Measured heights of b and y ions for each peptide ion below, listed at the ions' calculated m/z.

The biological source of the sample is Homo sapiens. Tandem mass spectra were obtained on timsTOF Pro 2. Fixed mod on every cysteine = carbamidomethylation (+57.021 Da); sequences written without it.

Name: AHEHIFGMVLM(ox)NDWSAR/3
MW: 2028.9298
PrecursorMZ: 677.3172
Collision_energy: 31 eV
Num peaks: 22
333.188 17 y3
368.182 69 b6^2+
396.693 94 b7^2+
475.205 100 b4
511.747 61 b9^2+
519.267 58 y4
588.289 49 b5
619.786 64 y10^2+
634.294 32 y5
641.807 82 b11^2+
721.831 88 y12^2+
735.357 43 b6
748.337 44 y6
792.379 41 b7
895.373 51 y7
923.419 65 b8
1008.457 30 y8
1022.488 44 b9
1107.525 7 y9
1135.572 61 b10
1282.607 26 b11
1295.587 30 y11

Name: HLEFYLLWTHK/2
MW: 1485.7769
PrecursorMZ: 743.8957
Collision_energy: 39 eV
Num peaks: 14
251.150 57 b2
380.193 71 b3
385.219 37 y3
527.261 39 b4
571.299 64 y4
684.383 78 y5
797.467 100 y6
803.409 49 b6
916.493 21 b7
960.530 43 y7
1102.572 44 b8
1107.599 38 y8
1236.641 77 y9
1349.725 56 y10

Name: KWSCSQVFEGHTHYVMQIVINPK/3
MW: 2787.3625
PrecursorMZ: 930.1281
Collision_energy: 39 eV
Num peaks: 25
244.166 88 y2
358.208 34 y3
402.214 53 b3
570.361 49 y5
671.371 31 y11^2+
673.801 61 b11^2+
683.445 44 y6
724.325 55 b12^2+
777.335 33 b6
874.386 100 b14^2+
876.403 47 b7
883.456 51 y15^2+
923.920 29 b15^2+
942.544 21 y8
1023.472 12 b8
1041.613 15 y9
1110.012 45 b18^2+
1114.070 58 y19^2+
1152.514 53 b9
1204.676 44 y10
1216.088 61 b20^2+
1237.601 16 y21^2+
1330.641 32 y22^2+
1341.735 49 y11
1346.595 47 b11

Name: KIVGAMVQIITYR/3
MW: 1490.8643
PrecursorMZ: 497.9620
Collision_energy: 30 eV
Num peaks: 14
338.182 38 y2
341.255 28 b3
439.230 28 y3
469.313 47 b5
552.314 92 y4
600.354 53 b6
665.398 100 y5
682.392 33 y12^2+
699.422 37 b7
793.457 74 y6
827.481 40 b8
892.525 18 y7
940.565 25 b9
1151.624 31 y10

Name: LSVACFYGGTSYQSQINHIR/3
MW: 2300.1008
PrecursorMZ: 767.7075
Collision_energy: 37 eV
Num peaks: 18
300.192 77 b3
371.229 65 b4
531.260 67 b5
539.305 53 y4
652.389 50 y5
678.328 100 b6
702.355 85 y12^2+
730.866 60 y13^2+
780.448 50 y6
812.397 81 y14^2+
867.480 49 y7
885.932 47 y15^2+
965.947 64 y16^2+
995.538 49 y8
1001.465 71 y17^2+
1007.460 31 b18^2+
1158.601 23 y9
1245.633 52 y10

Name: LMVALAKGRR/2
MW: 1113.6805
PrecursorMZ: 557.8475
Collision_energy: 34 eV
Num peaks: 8
516.336 66 y4
528.321 89 b5
587.374 50 y5
700.458 24 y6
771.495 41 y7
870.563 82 y8
940.576 100 b9
1001.604 37 y9

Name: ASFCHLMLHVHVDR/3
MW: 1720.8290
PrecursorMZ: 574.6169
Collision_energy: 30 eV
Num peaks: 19
389.214 9 y3
503.766 91 y8^2+
526.273 80 y4
549.255 50 b9^2+
560.308 100 y9^2+
603.234 57 b5
625.342 35 y5
628.838 58 y10^2+
708.853 55 y11^2+
716.318 53 b6
762.401 88 y6
774.366 59 b13^2+
782.387 30 y12^2+
825.903 69 y13^2+
847.359 34 b7
875.485 32 y7
960.443 59 b8
1006.525 39 y8
1119.609 34 y9

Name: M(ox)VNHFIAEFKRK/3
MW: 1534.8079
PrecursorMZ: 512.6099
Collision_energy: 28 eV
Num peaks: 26
247.111 41 b2
249.610 48 b4^2+
289.692 53 y4^2+
354.214 43 y5^2+
361.154 34 b3
389.732 30 y6^2+
431.309 26 y3
446.274 50 y7^2+
479.726 62 b8^2+
498.213 31 b4
519.808 80 y8^2+
553.260 26 b9^2+
578.377 100 y4
588.338 99 y9^2+
617.308 45 b10^2+
645.281 28 b5
645.359 38 y10^2+
694.893 38 y11^2+
695.358 54 b11^2+
707.420 37 y5
758.365 39 b6
778.457 51 y6
829.403 31 b7
891.541 44 y7
958.445 38 b8
1038.609 30 y8

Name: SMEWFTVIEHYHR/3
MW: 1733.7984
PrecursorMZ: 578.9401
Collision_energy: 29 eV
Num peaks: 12
348.122 93 b3
534.202 58 b4
601.309 92 y9^2+
612.300 30 y4
694.349 100 y10^2+
741.343 46 y5
758.870 78 y11^2+
824.390 74 y12^2+
854.427 52 y6
953.495 78 y7
1054.543 62 y8
1201.611 37 y9

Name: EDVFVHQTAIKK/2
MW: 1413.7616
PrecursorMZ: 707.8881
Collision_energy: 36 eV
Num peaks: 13
245.077 96 b2
275.208 100 y2
344.145 81 b3
388.292 74 y3
459.329 44 y4
491.214 90 b4
560.377 76 y5
590.282 78 b5
688.435 74 y6
825.494 84 y7
855.400 58 b7
924.562 56 y8
1027.484 50 b9

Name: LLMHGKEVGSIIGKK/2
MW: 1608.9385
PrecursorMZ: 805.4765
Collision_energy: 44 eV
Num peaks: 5
552.296 35 b5
680.391 99 b6
1115.678 74 y11
1252.737 100 y12
1278.724 79 b12

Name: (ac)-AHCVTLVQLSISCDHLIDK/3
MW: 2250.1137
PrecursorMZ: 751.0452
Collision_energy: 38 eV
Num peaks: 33
375.224 28 y3
411.145 34 b3
412.210 41 b7^2+
476.239 100 b8^2+
494.232 63 y8^2+
510.213 58 b4
532.781 35 b9^2+
550.774 55 y9^2+
576.298 60 b10^2+
594.290 43 y10^2+
611.261 29 b5
625.367 59 y5
650.832 21 y11^2+
676.356 56 b12^2+
714.861 32 y12^2+
724.345 93 b6
740.394 27 y6
823.413 51 b7
871.461 11 y15^2+
882.414 38 b15^2+
900.424 21 y7
920.995 32 y16^2+
951.472 26 b8
987.456 48 y8
995.498 25 b17^2+
1001.011 42 y17^2+
1053.011 74 b18^2+
1100.541 33 y9
1151.588 48 b10
1187.573 23 y10
1264.672 27 b11
1300.657 17 y11
1527.784 34 y13

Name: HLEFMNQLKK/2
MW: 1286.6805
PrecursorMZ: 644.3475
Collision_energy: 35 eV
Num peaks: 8
380.193 98 b3
388.292 58 y3
630.393 57 y5
658.302 67 b5
900.403 100 b7
908.502 75 y7
1037.545 38 y8
1150.629 71 y9